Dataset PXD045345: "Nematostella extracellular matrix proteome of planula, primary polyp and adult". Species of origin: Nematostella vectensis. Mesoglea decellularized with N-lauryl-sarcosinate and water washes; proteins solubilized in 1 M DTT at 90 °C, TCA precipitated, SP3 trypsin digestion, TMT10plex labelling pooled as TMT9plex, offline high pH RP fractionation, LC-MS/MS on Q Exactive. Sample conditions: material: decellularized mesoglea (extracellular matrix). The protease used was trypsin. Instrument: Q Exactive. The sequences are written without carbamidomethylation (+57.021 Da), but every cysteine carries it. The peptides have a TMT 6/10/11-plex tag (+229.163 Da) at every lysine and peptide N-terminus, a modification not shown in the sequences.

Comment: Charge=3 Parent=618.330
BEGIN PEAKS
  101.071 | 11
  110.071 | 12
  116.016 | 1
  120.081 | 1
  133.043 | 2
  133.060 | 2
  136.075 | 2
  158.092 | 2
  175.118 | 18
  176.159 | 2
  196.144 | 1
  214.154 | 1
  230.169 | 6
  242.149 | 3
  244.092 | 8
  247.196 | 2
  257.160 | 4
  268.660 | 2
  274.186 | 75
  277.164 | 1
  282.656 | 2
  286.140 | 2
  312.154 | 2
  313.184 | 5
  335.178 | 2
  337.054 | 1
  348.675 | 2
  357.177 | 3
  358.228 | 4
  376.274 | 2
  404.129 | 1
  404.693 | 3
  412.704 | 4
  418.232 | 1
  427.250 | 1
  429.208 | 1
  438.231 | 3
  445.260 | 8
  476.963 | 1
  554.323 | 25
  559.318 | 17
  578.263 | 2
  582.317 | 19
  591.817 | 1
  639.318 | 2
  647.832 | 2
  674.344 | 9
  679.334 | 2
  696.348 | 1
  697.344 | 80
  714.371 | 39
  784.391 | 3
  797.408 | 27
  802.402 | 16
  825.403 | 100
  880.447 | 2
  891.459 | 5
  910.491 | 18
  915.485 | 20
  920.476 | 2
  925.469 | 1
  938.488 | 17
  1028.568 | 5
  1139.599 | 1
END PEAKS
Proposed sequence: QSHDQILQDLGDVR
Reliability: very strong
Competing matches: -
Theoretical neutral mass: 1851.9642 Da
Explained intensity: 85%
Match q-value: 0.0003
Neutral mass: 1851.968 Da
Residues the ladder does not order: L10-D12
Interpreted peaks:
immonium Q	101.07
immonium H	110.07
y(1)-NH3	158.09
y(1)	175.12
int(QI-CO)	214.15
cleaved tag	230.17
int(QI)	242.15
int(DQ)	244.09
y(2)-NH3	257.16
y(2)	274.19
b(3)-H2O++	282.66
int(DLG)	286.14
int(DQI)	357.18
b(1)	358.23
b(5)-NH3++	404.69
b(2)-H2O	427.25
y(4)-NH3	429.21
b(2)	445.26
a(3)	554.32
y(5)	559.32
b(3)	582.32
b(9)-NH3++	639.32
b(9)++	647.83
y(6)	674.34
b(4)-H2O	679.33
y(12)-NH3++	696.35
b(4)	697.34
y(7)-H2O	784.39
a(5)	797.41
y(7)	802.40
b(5)	825.40
a(6)	910.49
y(8)	915.49
b(6)-H2O	920.48
b(6)	938.49
y(9)	1028.57
y(10)-NH3	1139.60